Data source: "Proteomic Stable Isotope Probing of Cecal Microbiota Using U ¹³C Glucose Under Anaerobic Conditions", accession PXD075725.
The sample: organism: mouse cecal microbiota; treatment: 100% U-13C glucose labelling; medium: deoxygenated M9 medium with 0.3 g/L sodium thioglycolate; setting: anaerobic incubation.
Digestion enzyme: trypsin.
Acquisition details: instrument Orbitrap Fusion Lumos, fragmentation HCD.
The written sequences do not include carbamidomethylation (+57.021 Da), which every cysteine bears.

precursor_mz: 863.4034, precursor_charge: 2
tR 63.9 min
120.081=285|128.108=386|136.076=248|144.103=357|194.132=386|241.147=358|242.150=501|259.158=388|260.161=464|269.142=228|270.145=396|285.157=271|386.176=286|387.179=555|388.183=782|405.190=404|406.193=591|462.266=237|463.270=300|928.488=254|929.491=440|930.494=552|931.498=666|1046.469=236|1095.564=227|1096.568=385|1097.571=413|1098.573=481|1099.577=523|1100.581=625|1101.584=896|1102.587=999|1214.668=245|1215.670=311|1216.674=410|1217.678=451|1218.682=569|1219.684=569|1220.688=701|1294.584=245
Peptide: unassigned